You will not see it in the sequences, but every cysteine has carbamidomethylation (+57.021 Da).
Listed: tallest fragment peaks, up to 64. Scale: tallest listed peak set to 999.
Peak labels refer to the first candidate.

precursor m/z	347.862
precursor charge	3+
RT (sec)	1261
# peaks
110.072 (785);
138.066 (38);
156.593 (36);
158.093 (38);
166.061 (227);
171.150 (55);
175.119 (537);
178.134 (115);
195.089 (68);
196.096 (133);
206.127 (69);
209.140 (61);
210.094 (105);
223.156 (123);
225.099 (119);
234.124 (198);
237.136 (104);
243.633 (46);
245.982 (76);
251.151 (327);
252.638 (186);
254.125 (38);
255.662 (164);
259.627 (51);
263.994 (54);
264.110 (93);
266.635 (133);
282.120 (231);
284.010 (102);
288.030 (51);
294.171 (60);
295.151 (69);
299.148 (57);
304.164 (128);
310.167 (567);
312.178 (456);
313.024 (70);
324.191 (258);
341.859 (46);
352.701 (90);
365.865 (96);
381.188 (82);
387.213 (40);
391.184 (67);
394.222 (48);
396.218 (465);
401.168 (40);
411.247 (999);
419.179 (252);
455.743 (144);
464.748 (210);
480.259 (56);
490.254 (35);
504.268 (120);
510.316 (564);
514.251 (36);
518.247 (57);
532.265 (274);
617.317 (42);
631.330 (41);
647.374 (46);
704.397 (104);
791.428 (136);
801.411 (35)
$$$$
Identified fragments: 411.247 [y3+], 110.072 [imm. H], 310.167 [y8+++], 510.316 [y4+], 175.119 [y1+], 396.218 [y7++], 312.178 [y2+], 251.151 [b2+], 532.265 [b5+], 324.191 [y5++], 419.179 [internal HSGH], 282.120 [internal HSG], 464.748 [y8++], 255.662 [y4++], 455.743 [y8-H2O++], 791.428 [y7+], 266.635 [b5++], 223.156 [a2+], 504.268 [a5+], 225.099 [internal HS], 237.136 [internal HV], 704.397 [y6+], 264.110 [internal HSG-H2O], 352.701 [y6++], 381.188 [internal SGHV], 206.127 [y3++], 295.151 [y2-NH3+], 195.089 [internal GH], 209.140 [internal HV-CO], 294.171 [y2-H2O+], 394.222 [y3-NH3+], 341.859 [p-H2O+++], 647.374 [y5+], 631.330 [b6+], 387.213 [y7-H2O++], 158.093 [y1-NH3+], 514.251 [b5-H2O+], 156.593 [y2++]
Top candidate: LHSGHVVHR
Assignment confidence: 0.99
Molecular formula: C45H72N18O11 | Share of listed intensity explained: 79% | Observed mass: 1040.564 Da | Order taken from the database: none

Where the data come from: The analysed material came from Homo sapiens. Fragmentation | HCD.